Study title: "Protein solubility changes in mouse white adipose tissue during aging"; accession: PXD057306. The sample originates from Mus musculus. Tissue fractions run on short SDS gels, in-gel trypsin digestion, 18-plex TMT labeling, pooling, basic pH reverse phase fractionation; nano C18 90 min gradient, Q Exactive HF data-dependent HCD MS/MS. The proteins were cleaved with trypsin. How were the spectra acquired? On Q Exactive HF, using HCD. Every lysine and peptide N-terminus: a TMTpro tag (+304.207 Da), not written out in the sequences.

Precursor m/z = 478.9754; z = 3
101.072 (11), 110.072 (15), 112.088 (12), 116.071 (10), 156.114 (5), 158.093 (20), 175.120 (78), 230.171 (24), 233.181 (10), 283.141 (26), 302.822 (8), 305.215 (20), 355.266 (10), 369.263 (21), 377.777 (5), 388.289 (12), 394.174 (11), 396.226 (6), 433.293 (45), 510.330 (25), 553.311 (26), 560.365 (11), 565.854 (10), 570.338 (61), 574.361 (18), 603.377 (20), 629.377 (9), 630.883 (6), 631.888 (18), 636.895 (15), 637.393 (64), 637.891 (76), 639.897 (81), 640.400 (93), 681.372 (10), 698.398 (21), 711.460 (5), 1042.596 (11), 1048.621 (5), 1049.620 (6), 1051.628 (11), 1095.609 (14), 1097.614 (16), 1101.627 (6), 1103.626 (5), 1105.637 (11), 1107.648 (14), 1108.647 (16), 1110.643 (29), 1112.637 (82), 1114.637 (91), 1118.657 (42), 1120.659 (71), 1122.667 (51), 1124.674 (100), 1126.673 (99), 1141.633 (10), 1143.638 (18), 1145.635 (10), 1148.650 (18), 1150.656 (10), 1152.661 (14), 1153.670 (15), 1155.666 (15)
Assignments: 175.12 -> y1; 570.34 -> y5; 698.40 -> y6; 369.26 -> b1²⁺; 433.29 -> b2²⁺; 510.33 -> b4²⁺; 574.36 -> b5²⁺; 158.09 -> y1-NH3; 553.31 -> y5-NH3; 681.37 -> y6-NH3; 101.07 -> Q immonium; 112.09 -> R-NH3 immonium; 305.22 -> whole tag
Interpretation: KQPGQLR (near certain, 98%)
Monoisotopic mass: 1433.8964 Da | Error: +5.6 ppm | Intensity explained: 22% | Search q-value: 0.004 | Protein match: Protein LZIC (Lzic, Q8K3C3) | Position in protein: 101-107 | Organism: Mus musculus | Neutral mass: 1433.904 Da | Residues the ladder does not order: P3-G4